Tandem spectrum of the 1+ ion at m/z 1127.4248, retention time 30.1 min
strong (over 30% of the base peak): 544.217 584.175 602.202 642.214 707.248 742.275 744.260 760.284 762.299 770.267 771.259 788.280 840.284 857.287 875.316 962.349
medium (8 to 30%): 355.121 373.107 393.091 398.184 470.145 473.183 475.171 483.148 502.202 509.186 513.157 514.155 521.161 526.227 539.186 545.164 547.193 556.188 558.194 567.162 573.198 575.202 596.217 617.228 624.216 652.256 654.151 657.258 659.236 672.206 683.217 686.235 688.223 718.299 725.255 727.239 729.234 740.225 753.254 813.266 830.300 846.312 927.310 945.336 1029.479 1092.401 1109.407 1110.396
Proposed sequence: EEDNGGWSSF
Assignment confidence: confident, 99%
Competing matches: none found
Modified residues: none
Monoisotopic mass: 1126.4203 Da
Explained intensity: 29%
Protein: Lymphocyte cytosolic protein 2 (LCP2, Q13094)
Protein positions: 99-108
Neutral mass: 1126.418 Da
Residues the ladder does not order: E1-G6
Peak labels: 788.280 = b_7; 771.259 = b_7-NH3; 760.284 = a_7; 875.316 = b_8; 602.202 = b_6; 770.267 = b_7-H2O; 962.349 = b_9; 1110.396 = prec-NH3; 526.227 = y_4; 1109.407 = prec-H2O

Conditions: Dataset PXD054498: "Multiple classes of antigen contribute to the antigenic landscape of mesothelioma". Species sampled: Homo sapiens. Sample conditions: material: pleural effusion cells; clinical group: epithelioid malignant pleural mesothelioma; extract: HLA class I peptides (W6/32 immunoprecipitation). Peptides analyzed as is, no protease digest. Instrument for these spectra: Bruker Daltonics timsTOF series.